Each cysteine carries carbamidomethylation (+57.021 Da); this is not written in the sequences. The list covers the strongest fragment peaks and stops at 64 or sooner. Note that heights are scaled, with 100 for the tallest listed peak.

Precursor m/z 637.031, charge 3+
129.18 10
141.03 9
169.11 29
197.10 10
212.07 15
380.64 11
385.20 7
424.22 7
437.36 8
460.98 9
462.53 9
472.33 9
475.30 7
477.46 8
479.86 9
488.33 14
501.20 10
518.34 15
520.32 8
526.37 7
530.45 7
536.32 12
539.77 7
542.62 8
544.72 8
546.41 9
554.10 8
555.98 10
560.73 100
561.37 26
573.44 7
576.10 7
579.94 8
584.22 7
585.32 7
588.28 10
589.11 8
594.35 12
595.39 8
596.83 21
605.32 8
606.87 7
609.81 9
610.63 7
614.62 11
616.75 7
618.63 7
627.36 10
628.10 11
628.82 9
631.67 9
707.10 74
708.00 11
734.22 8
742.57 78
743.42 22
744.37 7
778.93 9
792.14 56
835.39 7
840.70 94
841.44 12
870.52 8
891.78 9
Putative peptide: GTAPVAPQRPTPPARPAPK - 90%
Chemical formula: C85H141N27O23
Bonds covered: 5 of 18
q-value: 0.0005
Protein: Protein translocase subunit SecE (secE, B7KN24)
Residues: 45-63
Species: Methylorubrum extorquens
Neutral mass: 1908.071 Da
Order taken from the database: G1-A3, P7-P10, T11-K19
Ion assignments:
mz,ion
560.73,y16³⁺
840.70,y16²⁺
742.57,y14²⁺
707.10,y13²⁺
792.14,y15²⁺
212.07,b3-H2O
488.33,b10²⁺
594.35,b7 or y11²⁺
129.18,y1-H2O
141.03,b2-H2O
585.32,y11-H2O²⁺

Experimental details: The biological material was derived from Methylorubrum extorquens PA1. Recorded for this sample: strain: PA1; material: bacterial cells. Proteins were subjected to digestion with trypsin. Acquired on Orbitrap Fusion with HCD. Fragment tolerance: 0.5 m/z.